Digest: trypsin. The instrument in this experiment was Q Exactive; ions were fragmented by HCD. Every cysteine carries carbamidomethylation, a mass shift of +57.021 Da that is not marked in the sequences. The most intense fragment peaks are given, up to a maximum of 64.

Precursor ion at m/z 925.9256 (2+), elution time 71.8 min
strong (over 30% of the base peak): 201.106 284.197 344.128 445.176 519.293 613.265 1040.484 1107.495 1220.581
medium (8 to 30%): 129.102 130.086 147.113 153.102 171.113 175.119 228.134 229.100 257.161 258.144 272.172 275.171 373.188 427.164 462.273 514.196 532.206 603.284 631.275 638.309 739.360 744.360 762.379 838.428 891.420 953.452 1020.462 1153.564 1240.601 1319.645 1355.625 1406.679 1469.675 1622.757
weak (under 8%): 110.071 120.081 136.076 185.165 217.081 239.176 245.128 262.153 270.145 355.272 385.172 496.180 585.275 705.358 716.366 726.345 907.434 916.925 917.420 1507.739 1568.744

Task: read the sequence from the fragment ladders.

The neutral mass calculated from the precursor m/z 925.9256 and charge 2+ is 1849.837 Da.

Stepping through the y ions from the C-terminus, beginning from water plus a proton (19.018):
y1 147.113: +128.095 = K
y2 275.171: +128.058 = Q
y4 519.293: +244.122 = maybe F + P, or L/I + M; order not shown
y(n) 705.358: +186.065 = maybe W, or A + D, or E + G; order not shown
y(n) 762.379: +57.021 = G
y(n) 891.420: +129.041 = E
y(n) 1020.462: +129.042 = E
y(n) 1107.495: +87.033 = S
y(n) 1220.581: +113.086 = L/I
y(n) 1319.645: +99.064 = V
y(n) 1406.679: +87.034 = S
y(n) 1507.739: +101.060 = T
y(n) 1622.757: +115.018 = D
Subtract the last y ion from the whole peptide (MH+): 228.09 = maybe M + P, or N + N; order not shown

In the b series, reading runs from the N-terminus and begins at a proton (1.007):
b2 229.100: +228.093 = maybe D + L/I, or E + V, or M + P, or N + N; order not shown
b3 344.128: +115.028 = D
b4 445.176: +101.048 = T
b5 532.206: +87.030 = S
b6 631.275: +99.069 = V
b7 744.360: +113.085 = L/I

Partial sequence: {228.093}DTSVLSEEG{186.065}{244.122}QK. Mass does not tell L from I, so L stands for either.

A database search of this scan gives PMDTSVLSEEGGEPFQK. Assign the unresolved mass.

PM weighs 228.093, for the gap of 228.093.
GE weighs 186.064, for the gap of 186.065.
PF weighs 244.121, for the gap of 244.122.
Calculated mass 1849.840 Da; observed 1849.837 Da.

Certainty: 0.99
Labelled peaks:
120.081  Imm-F
129.102  y1-H2O
130.086  y1-NH3
147.113  y1
201.106  a2
217.081  internal DT
229.100  b2
245.128  internal PF
257.161  y2-H2O
258.144  y2-NH3
275.171  y2
344.128  b3
373.188  internal PFQ
427.164  b4-H2O
445.176  b4
514.196  b5-H2O
519.293  y4
532.206  b5
603.284  a6
613.265  b6-H2O
631.275  b6
705.358  y6
716.366  a7
726.345  b7-H2O
744.360  b7
762.379  y7
891.420  y8
916.925  prec-H2O^2+
917.420  prec-NH3^2+
1020.462  y9
1107.495  y10
1220.581  y11
1319.645  y12
1406.679  y13
1507.739  y14
1622.757  y15